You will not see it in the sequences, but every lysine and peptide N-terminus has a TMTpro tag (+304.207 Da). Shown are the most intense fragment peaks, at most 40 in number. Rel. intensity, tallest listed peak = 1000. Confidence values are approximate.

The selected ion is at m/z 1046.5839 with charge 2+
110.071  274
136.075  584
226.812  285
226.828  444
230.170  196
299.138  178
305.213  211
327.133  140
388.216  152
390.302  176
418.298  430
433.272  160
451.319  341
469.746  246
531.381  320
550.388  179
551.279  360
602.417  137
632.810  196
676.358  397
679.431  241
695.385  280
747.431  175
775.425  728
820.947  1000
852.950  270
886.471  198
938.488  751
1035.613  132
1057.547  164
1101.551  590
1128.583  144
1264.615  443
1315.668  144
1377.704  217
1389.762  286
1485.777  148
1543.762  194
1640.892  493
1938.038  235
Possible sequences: {"IIAADN[Ammonia-loss]GDAWVEVK": "70%"}
Precursor neutral mass: 2091.153 Da
What each peak is: [(418.30, "b(1)"), (451.32, "y(1)"), (531.38, "b(2)"), (679.43, "y(3)"), (305.21, "intact tag"), (1543.76, "y(12)-H2O"), (550.39, "y(2)"), (390.30, "a(1)"), (1057.55, "b(8)"), (1128.58, "b(9)"), (602.42, "b(3)"), (1035.61, "y(6)")]

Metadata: The protease here was trypsin. Acquired on Orbitrap Fusion Lumos.